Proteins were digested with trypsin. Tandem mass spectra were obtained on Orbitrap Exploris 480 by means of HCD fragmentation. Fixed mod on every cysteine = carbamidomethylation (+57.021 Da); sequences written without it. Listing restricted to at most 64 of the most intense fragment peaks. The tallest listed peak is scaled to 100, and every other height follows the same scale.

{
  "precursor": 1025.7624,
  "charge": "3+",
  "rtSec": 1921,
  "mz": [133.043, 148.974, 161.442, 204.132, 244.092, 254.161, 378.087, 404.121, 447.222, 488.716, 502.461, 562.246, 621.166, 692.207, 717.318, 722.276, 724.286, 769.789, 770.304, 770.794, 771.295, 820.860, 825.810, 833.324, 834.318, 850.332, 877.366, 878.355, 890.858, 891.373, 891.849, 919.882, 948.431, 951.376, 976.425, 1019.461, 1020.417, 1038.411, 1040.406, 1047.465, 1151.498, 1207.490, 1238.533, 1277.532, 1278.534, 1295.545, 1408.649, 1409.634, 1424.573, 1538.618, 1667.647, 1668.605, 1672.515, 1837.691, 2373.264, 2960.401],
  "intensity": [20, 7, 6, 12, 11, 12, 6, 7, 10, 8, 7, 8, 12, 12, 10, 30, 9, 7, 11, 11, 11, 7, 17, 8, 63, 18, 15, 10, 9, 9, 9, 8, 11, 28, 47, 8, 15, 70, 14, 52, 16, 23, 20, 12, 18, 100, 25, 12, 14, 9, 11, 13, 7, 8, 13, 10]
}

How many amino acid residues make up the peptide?
The peptide has 27 residues.

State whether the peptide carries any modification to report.
Negative.

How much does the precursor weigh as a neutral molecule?
3074.265 Da, which is the difference m/z − 1.00728 multiplied by 3.

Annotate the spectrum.
204.13	y2 +GK
447.22	y4 +NE
562.25	y5 +D
722.28	y6 +C
850.33	y7 +Q
951.38	y8 +T
1038.41	y9 +S
1151.50	y10 +L
1238.53	y11 +S
1295.55	y12 +G
1408.65	y13 +I
254.16	b2 +RP
717.32	b6
877.37	b7 +C
976.43	b8 +V
488.72	b8(2+)
1047.47	b9 +A
1207.49	b10 +C
1424.57	b12 +GC
1538.62	b13 +N
769.79	b13(2+)
1667.65	b14 +E
834.32	b14(2+)
890.86	b15(2+) +I
833.32	y7-17
1020.42	y9-18
1277.53	y12-18
1278.53	y12-17
825.81	b14-17(2+)
948.43	a8
244.09	internal EN
378.09	internal CGC
404.12	internal CNE
133.04	imm(C(cam))

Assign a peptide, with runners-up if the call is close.
RPGENYCVACGCNEIGSLSTQCDNEGK - 0.99

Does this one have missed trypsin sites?
None were missed.

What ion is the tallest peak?
Peak m/z 1295.545 -> y12: the last 12 residues (GSLSTQCDNEGK), charge 1+.

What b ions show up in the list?
b2, b6, b7, b8, b9, b10, b12, b13, b14 and b15.

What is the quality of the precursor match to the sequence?
That is an error of +2.2 ppm, since the calculated m/z is 1025.7602.